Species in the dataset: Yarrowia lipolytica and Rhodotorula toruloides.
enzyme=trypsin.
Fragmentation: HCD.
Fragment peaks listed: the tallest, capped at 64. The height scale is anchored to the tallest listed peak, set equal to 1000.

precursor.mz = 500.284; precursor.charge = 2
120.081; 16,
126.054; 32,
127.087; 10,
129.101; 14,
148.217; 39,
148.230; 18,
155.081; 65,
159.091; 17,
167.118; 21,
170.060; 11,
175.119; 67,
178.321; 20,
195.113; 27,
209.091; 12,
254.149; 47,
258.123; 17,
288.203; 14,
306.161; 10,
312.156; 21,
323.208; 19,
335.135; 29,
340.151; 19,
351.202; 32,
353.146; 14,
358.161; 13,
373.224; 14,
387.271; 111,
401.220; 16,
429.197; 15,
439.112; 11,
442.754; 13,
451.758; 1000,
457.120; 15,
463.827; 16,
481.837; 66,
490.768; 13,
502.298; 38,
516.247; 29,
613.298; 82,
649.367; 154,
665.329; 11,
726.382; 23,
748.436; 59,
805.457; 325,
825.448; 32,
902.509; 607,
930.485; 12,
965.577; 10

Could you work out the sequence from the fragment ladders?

In neutral form, the 2+ precursor at m/z 500.284 has a mass of 998.553 Da.

y series (read from the C-terminus; start 19.018, water plus a proton):
y1 175.119: +156.101 = R
y3 387.271: +212.152 = tentatively L/I + V, order unknown
y4 502.298: +115.027 = D
y5 649.367: +147.069 = F
y6 748.436: +99.069 = V
y7 805.457: +57.021 = G
y8 902.509: +97.052 = P
Gap from the last y ion to MH+: 97.05 = P

b series, reading in from the N-terminus, initial value a proton (1.007):
b2 195.113: +194.106 = tentatively P + P
b ion 351.202: +156.089 = tentatively R, or G + V, order unknown
b ion 613.298: +262.096 = tentatively D + F, or M + M, order unknown
b ion 726.382: +113.084 = L/I
b ion 825.448: +99.066 = V
Remaining mass between the last b ion and MH+ - H2O: 156.10 = R

The sequence assigned to this spectrum is PPGVFDIVR, and its computed mass is 998.555 Da. The masses do not tell L from I, so that choice is not read from the ladders.

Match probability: 99%
Fragment assignments:
* 451.758 = y8^2
* 902.509 = y8
* 805.457 = y7
* 649.367 = y5
* 387.271 = y3
* 613.298 = b6
* 175.119 = y1
* 155.081 = int PG
* 748.436 = y6
* 254.149 = int PGV
* 502.298 = y4
* 351.202 = b4
* 825.448 = b8
* 516.247 = int PGVFD
* 195.113 = b2
* 726.382 = b7
* 167.118 = a2
* 323.208 = a4
* 120.081 = imm. F
* 401.220 = int PGVF
* 442.754 = y8-H2O^2
* 127.087 = int PG-CO